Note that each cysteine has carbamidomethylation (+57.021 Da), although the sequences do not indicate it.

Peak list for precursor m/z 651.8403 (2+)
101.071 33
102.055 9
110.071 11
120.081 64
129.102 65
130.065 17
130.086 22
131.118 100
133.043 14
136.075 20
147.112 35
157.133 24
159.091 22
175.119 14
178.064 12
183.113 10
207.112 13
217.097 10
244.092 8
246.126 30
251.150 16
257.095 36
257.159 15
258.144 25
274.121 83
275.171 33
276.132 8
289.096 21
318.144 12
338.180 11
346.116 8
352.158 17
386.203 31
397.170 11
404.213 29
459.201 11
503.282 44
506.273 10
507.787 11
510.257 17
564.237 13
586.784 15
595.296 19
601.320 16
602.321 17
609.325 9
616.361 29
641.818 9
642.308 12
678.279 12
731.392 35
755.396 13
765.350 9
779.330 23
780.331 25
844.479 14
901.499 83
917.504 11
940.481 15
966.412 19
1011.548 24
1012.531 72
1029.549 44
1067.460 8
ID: LCQGLDIVEQK
Certainty: 99%
PTMs: only the fixed ones
Calculated mass: 1301.6649 Da
Precursor error: +0.9 ppm
Matched intensity: 56%
Bonds covered: 10 of 10
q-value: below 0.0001
Fragment annotation: [(147.112, "y(1)"), (275.171, "y(2)"), (404.213, "y(3)"), (503.282, "y(4)"), (616.361, "y(5)"), (731.392, "y(6)"), (844.479, "y(7)"), (901.499, "y(8)"), (1029.549, "y(9)"), (595.296, "y(10)(2+)"), (274.121, "b(2)"), (459.201, "b(4)"), (129.102, "y(1)-H2O"), (130.086, "y(1)-NH3"), (257.159, "y(2)-H2O"), (258.144, "y(2)-NH3"), (386.203, "y(3)-H2O"), (1011.548, "y(9)-H2O"), (1012.531, "y(9)-NH3"), (506.273, "y(9)-H2O(2+)"), (586.784, "y(10)-NH3(2+)"), (246.126, "a(2)"), (289.096, "internal CQ"), (346.116, "internal CQG"), (101.071, "Q immonium"), (102.055, "E immonium"), (133.043, "C(cam) immonium")]

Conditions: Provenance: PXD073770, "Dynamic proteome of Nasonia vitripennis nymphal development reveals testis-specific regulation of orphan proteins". The sample analysed here came from Nasonia vitripennis. The proteins underwent trypsin digestion. Measurements were performed with Q Exactive HF as the instrument.